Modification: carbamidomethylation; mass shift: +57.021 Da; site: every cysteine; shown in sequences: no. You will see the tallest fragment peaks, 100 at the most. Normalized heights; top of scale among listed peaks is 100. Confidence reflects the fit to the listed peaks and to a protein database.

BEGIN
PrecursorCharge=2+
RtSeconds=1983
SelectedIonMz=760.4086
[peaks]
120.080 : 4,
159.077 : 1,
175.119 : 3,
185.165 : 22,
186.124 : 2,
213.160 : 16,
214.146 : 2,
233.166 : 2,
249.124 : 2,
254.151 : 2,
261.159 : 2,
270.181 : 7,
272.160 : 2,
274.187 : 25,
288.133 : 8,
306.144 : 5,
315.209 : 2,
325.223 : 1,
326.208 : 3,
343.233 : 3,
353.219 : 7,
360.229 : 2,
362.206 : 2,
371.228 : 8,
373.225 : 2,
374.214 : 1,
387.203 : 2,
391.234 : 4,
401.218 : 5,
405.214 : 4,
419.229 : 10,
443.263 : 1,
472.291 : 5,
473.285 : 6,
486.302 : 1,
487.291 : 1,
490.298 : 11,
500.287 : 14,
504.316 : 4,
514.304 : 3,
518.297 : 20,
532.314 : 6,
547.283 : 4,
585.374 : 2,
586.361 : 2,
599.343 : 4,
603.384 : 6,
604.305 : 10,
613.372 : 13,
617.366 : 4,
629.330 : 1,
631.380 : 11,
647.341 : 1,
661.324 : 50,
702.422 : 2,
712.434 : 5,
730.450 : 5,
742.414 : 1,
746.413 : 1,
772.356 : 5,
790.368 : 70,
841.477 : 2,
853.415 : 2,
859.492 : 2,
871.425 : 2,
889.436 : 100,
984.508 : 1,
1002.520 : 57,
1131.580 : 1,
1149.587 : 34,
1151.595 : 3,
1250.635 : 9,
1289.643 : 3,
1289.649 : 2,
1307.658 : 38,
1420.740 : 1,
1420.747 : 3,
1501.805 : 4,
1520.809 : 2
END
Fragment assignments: {"y9": 889.436, "y8": 790.368, "y10": 1002.520, "y7": 661.324, "y13": 1307.658, "y11": 1149.587, "y2": 274.187, "a2": 185.165, "b5": 518.297, "b2": 213.160, "b5-H2O": 500.287, "b6-H2O": 613.372, "a5": 490.298, "b6": 631.380, "y6": 604.305, "internal LGTF": 419.229, "y12": 1250.635, "b4": 371.228, "internal GTF-H2O": 288.133, "b3": 270.181, "b4-H2O": 353.219, "a6": 603.384, "b7-H2O": 712.434, "internal GTF": 306.144, "y8-H2O": 772.356, "b7": 730.450, "y5": 547.283, "Imm-F": 120.080, "y1": 175.119, "a4": 343.233, "b8": 859.492, "internal FI": 261.159, "internal TFI": 362.206, "internal LGT": 272.160, "internal TF": 249.124, "internal FIV": 360.229, "internal LGT-H2O": 254.151, "internal FI-CO": 233.166, "b8-H2O": 841.477, "y9-H2O": 871.425, "y13-H2O": 1289.649, "internal GT": 159.077, "y14": 1420.740, "y10-H2O": 984.508, "y11-H2O": 1131.580}
Potential peptides:
1. VLGTFIVEGGGTDVR: 0.99
Calculated mass: 1518.8042 Da
Precursor mass error: -1.0 ppm
Matched intensity: 87%
Bonds covered: 12 of 14
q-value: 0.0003
Observed mass: 1518.803 Da

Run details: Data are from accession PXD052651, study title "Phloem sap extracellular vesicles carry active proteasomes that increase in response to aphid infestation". Origin (species): Cucumis melo var. momordica. The sample: material: phloem sap extracellular vesicles. The digest was prepared with trypsin. What were the spectra measured on? TripleTOF 5600.